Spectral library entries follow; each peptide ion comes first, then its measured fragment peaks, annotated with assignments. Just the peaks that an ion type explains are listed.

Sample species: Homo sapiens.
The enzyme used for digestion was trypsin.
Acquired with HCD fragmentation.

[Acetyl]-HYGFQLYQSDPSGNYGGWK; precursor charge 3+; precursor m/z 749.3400
120.081 19 imm. F
129.102 26 y1-H2O
130.087 11 y1-NH3
136.076 90 imm. Y
147.113 20 y1
157.097 8 int(PS-CO)
159.091 8 imm. W
185.092 8 int(PS)
338.152 8 b5²⁺
447.235 18 y4
483.234 26 y9²⁺
547.240 9 b4
610.299 11 y5
632.283 7 b10-H2O²⁺
658.271 12 b5-NH3
675.300 48 b5
771.355 20 b6-NH3
781.361 22 y7
788.385 79 b6
868.394 28 y8
934.419 9 b7-NH3
948.423 9 y9-NH3
951.449 28 b7
965.449 100 y9
1080.487 14 y10
1167.506 19 y11
1264.533 7 b10-NH3
1278.548 7 y12-NH3
1281.567 11 b10
Confidence in the match: strong, 90%

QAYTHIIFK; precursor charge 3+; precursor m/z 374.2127
110.073 41 imm. H
120.082 37 imm. F
129.104 60 y1-H2O
130.087 40 y1-NH3
136.077 100 imm. Y
147.114 52 y1
182.094 14 b2-H2O
183.078 18 b2-NH3
199.182 7 int(II-CO)
223.157 7 int(HI-CO)
227.177 10 int(II)
237.125 15 int(YT-CO)
239.116 23 int(TH)
251.153 10 int(HI)
265.120 8 int(YT)
276.173 10 y2-H2O
292.137 42 b5-H2O²⁺
294.184 66 y2
329.211 34 y5²⁺
345.159 8 b3-H2O
348.679 27 b6-H2O²⁺
352.201 18 int(THI)
364.237 8 int(HII)
368.209 59 parent-H2O³⁺
379.735 67 y6²⁺
402.180 19 int(YTH)
405.222 13 b7-H2O²⁺
407.269 37 y3
446.206 10 b4-H2O
461.267 35 y7²⁺
465.285 11 int(THII)
496.783 7 y8²⁺
515.263 8 int(YTHI)
520.353 39 y4
583.267 38 b5-H2O
657.414 26 y5
696.350 6 b6-H2O
697.336 18 b6-NH3
758.464 16 y6
Confidence in the match: very strong, 99%